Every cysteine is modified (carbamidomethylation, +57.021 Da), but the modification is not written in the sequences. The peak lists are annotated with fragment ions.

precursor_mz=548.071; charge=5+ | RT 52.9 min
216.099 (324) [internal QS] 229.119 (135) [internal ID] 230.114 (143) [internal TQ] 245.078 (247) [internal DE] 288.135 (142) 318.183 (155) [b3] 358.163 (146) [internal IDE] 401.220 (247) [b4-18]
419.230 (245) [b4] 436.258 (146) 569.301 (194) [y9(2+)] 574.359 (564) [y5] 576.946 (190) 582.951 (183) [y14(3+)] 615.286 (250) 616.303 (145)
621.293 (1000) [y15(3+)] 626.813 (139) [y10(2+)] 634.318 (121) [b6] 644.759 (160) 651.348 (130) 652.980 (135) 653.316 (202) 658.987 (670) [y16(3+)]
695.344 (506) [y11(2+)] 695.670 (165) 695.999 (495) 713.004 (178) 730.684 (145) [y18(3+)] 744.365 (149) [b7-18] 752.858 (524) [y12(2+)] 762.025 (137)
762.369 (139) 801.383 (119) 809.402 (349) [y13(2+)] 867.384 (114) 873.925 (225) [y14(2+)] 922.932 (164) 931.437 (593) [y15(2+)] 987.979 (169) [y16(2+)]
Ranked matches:
1. LGFTQSQIDEIDHDYERDGLKEK - 0.99
Monoisotopic mass: 2735.3039 Da; Cleavages seen: 13 of 22; From protein: Receptor-interacting serine/threonine-protein kinase 1 (RIPK1, Q13546); Location: 605-627; Organism: Homo sapiens; Neutral mass: 2735.319 Da

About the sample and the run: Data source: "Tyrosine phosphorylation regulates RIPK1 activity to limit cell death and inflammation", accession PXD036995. Sample: Homo sapiens. Recorded for this sample: strain: HEK293T; material: cells; genotype: overexpression of Flag-tagged human RIPK1; treatment: anti-Flag pull-down of Flag-RIPK1; extract: anti-Flag immunoprecipitate, in-gel tryptic digest. Proteins were subjected to digestion with trypsin. Precursors were fragmented using HCD; instrument: Orbitrap Fusion.